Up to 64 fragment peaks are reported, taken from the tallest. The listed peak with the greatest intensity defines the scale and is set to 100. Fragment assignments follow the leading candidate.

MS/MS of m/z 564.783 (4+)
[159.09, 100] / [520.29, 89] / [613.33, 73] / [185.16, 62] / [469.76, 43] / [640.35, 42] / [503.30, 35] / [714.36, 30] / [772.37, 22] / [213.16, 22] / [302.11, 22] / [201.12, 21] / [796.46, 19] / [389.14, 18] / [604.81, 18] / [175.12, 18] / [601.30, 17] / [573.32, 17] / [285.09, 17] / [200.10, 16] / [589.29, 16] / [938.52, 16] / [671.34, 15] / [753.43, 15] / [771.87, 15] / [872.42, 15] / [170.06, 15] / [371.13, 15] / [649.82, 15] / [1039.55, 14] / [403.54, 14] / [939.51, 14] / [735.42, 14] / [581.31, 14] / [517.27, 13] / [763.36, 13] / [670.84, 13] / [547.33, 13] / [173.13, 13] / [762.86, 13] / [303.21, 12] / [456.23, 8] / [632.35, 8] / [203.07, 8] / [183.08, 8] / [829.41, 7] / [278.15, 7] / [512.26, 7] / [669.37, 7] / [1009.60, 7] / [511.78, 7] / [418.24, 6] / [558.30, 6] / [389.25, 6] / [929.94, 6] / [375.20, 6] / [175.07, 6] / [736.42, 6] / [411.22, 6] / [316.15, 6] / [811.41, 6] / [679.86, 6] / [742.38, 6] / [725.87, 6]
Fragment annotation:
ion	m/z
Imm-W	159.09
y9^2	520.29
y10^2	613.33
a2	185.16
y8^2	469.76
y5	640.35
y4	503.30
y12^2	714.36
y13^2+i	772.37
b2	213.16
internal-WD	302.11
internal-SL	201.12
internal-WDS	389.14
y10-17^2	604.81
b5	601.30
y8	938.52
y11^2+i	671.34
y6	753.43
y13^2	771.87
internal-WDS-18	371.13
y9	1039.55
y6-18	735.42
y13-17^2	763.36
y11^2	670.84
internal-SL-28	173.13
y13-18^2	762.86
y2	303.21
internal-DS	203.07
b7	829.41
y9-17^2	511.78
internal-DS-28	175.07
y6-17	736.42
internal-DSL	316.15
b7-18	811.41
Assignment: LVWDSLDSDWTGQLHAERK
Estimated confidence: 99%
Matched intensity: 72%; Bonds covered: 12 of 18; Protein match: Enoyl-CoA hydratase (CCNA_01927, A0A0H3C7R8); Order not fixed by the main ion series: L1-V2, W3-S5, G12-Q13, A16-E17, R18-K19

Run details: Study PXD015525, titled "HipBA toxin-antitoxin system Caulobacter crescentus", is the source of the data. Sample organism: Caulobacter vibrioides NA1000. The study examines three hipBA toxin-antitoxin modules in Caulobacter crescentus and their role in antibiotic persistence and phosphorylation of aminoacyl-tRNA synthetases. These runs are an initial phosphoproteome of unstressed wild-type NA1000 in exponential growth, analysed as strong cation exchange fractions enriched for phosphopeptides. Experimental condition: strain: NA1000; material: cells; genotype: wild type; time: exponential phase; medium: PYE; extract: SCX fraction, IMAC phosphopeptide enrichment. The digesting enzyme was trypsin. How were the spectra acquired? On Q Exactive, using HCD.